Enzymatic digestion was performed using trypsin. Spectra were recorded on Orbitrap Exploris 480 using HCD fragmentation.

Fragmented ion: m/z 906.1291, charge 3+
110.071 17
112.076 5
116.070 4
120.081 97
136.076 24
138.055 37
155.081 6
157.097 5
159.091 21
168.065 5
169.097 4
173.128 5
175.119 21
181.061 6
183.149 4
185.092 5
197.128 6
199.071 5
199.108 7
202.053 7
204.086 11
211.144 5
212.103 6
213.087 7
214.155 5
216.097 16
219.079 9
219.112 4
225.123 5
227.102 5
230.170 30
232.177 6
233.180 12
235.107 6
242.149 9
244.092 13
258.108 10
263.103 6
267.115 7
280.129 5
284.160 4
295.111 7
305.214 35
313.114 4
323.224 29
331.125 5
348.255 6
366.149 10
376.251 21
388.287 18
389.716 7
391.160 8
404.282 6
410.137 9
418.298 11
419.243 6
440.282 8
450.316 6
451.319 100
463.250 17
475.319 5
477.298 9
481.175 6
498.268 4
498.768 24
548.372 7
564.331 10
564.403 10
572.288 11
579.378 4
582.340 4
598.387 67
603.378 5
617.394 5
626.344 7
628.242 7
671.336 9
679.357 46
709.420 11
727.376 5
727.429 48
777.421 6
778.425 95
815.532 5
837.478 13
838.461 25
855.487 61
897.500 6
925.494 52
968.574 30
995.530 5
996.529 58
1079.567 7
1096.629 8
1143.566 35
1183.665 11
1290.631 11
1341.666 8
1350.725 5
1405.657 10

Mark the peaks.
451.32 y1+ +K(tmtpro); 598.39 y2+ +F; 727.43 y3+ +E; 855.49 y4+ +Q; 968.57 y5+ +I; 1096.63 y6+ +Q; 1183.67 y7+ +S; 376.25 b1+ +(tmtpro)-A; 477.30 b2+ +T; 564.33 b3+ +S; 679.36 b4+ +N(deam); 778.43 b5+ +V; 925.49 b6+ +F; 996.53 b7+ +A; 1143.57 b8+ +M(ox); 1290.63 b9+ +F; 1405.66 b10+ +D; 709.42 y3-H2O+; 837.48 y4-H2O+; 838.46 y4-NH3+; 419.24 y4-H2O++; 1079.57 b8-CH4SO+; 1341.67 b10-CH4SO+; 348.26 a1+; 897.50 a6+; 214.16 internal-QI-CO; 216.10 internal-QS; 219.08 internal-AM(ox); 219.11 internal-FA; 235.11 internal-FD-CO; 242.15 internal-QI; 244.09 internal-DQ; 258.11 internal-QE; 263.10 internal-FD; 267.12 internal-M(ox)F-CO; 295.11 internal-M(ox)F; 313.11 internal-DQS-H2O; 331.13 internal-DQS; 366.15 internal-FAM(ox); 391.16 internal-FDQ; 410.14 internal-M(ox)FD; 481.18 internal-AM(ox)FD; 120.08 immonium F; 305.21 tag ion

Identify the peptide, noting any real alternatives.
(tmtpro)-ATSN(deam)VFAM(ox)FDQSQIQEFK(tmtpro)
Reliability: 99%

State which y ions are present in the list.
y1, y2, y3, y4, y5, y6 and y7.

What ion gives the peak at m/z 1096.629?
m/z 1096.629 is identified as y6+, representing the last 6 residues (QIQEFK), charge 1+.